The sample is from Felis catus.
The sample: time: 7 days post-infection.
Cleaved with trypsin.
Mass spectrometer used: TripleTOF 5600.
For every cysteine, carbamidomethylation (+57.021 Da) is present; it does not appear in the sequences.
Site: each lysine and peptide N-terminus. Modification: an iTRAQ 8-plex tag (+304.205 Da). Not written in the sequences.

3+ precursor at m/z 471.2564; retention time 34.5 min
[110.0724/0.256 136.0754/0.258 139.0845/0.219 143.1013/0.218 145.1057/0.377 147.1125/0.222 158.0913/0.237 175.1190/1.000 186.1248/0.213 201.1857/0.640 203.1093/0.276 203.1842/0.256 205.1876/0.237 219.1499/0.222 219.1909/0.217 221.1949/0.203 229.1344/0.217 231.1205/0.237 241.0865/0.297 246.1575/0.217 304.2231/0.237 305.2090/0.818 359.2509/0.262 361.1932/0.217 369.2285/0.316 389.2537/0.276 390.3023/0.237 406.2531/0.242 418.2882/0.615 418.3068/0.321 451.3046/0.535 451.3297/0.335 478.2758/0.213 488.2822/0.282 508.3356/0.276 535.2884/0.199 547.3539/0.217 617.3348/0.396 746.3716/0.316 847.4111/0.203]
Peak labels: y1 +R = 175.1190, y2 +A = 246.1575, y4 +EL = 488.2822, y5 +E = 617.3348, y6 +E = 746.3716, y7 +T = 847.4111, y1-NH3 = 158.0913, b2-H2O = 547.3539, a1 = 390.3023
Candidate: LFTEEELAR
Reliability: secure
Not ruled out: none in contention
PTMs: only the fixed ones
Monoisotopic mass: 1410.7661 Da
Backbone bonds with an ion: 6 of 8
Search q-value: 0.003
Taxon: Felis catus
Order taken from the database: L1-F2, E6-L7